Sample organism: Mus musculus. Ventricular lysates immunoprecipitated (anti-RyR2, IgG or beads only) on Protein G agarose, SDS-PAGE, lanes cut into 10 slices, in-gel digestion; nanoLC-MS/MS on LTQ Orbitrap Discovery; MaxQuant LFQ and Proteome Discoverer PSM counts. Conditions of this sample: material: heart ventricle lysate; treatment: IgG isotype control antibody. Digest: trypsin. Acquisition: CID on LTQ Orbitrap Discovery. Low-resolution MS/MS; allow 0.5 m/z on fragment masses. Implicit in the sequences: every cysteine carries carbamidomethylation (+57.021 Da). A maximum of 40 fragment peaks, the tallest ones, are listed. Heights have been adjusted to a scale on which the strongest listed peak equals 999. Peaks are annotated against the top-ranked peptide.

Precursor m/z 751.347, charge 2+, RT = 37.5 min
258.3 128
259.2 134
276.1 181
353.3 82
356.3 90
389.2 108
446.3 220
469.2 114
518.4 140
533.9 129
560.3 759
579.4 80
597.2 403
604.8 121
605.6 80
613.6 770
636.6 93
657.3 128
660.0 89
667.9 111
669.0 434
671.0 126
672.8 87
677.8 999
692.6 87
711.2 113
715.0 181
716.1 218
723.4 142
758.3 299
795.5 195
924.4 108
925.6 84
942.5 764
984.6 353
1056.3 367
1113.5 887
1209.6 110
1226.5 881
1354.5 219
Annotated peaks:
259.2 → y2-NH3
276.1 → y2
389.2 → y3
446.3 → b4
518.4 → y4
560.3 → b5
657.3 → b6
758.3 → b7
924.4 → y8-H2O
942.5 → y8
984.6 → b9
1056.3 → y9
1113.5 → b10
1209.6 → b11-NH3
1226.5 → b11
1354.5 → b12 or y12
Leading candidate: M[Oxidation]LGQNPTPEELQE
Confidence: 0.98
PTMs: oxidation on M1
Calculated monoisotopic mass: 1500.6766 Da
Share of listed intensity explained: 53%
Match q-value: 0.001
Species: Mus musculus
Measured neutral mass: 1500.679 Da
Termini: one end was not made by the enzyme
Stretches of unproven order: M1-Q4, P8-E9, Q12-E13